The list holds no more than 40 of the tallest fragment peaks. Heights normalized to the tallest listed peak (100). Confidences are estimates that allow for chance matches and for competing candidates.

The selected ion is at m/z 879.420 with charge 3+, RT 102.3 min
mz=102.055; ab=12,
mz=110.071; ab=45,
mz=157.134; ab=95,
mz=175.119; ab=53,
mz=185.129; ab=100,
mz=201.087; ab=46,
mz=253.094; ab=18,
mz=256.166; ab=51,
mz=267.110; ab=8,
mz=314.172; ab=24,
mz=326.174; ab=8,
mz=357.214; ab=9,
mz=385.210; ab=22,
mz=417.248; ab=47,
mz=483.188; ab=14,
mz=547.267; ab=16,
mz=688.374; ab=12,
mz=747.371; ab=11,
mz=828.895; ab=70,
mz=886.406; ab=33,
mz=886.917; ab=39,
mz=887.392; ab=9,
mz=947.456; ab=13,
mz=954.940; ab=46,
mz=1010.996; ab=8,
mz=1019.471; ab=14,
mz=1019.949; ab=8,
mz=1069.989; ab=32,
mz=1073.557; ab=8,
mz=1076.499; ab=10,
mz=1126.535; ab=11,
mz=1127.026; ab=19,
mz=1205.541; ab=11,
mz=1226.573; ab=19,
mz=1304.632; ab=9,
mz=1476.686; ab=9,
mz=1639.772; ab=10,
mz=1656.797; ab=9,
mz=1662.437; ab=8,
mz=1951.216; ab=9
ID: ALAELTEHDYATVEEFERDLER [likely]
Precursor neutral mass: 2635.238 Da
Identified fragments: 102.055 = E immonium, 110.071 = H immonium, 157.134 = a2, 175.119 = y1, 185.129 = b2, 201.087 = int(AE), 253.094 = int(HD), 256.166 = b3, 267.110 = int(EH), 314.172 = int(LAE), 357.214 = a4, 385.210 = b4, 417.248 = y3, 483.188 = int(TEHD), 547.267 = y8²⁺, 688.374 = y5, 747.371 = y12²⁺, 828.895 = y13²⁺, 886.406 = y14²⁺, 947.456 = y7-NH3, 954.940 = y15²⁺, 1019.471 = y16²⁺, 1069.989 = y17²⁺, 1076.499 = y8-NH3, 1126.535 = y18²⁺, 1205.541 = y9-NH3, 1226.573 = y20²⁺, 1304.632 = y10-NH3, 1476.686 = y12-NH3, 1639.772 = y13-NH3, 1656.797 = y13

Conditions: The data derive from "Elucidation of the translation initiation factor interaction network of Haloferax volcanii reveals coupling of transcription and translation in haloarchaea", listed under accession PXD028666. The sample material stems from Haloferax volcanii. The digest was prepared with trypsin. The instrument in this experiment was LTQ Orbitrap Velos; ions were fragmented by HCD.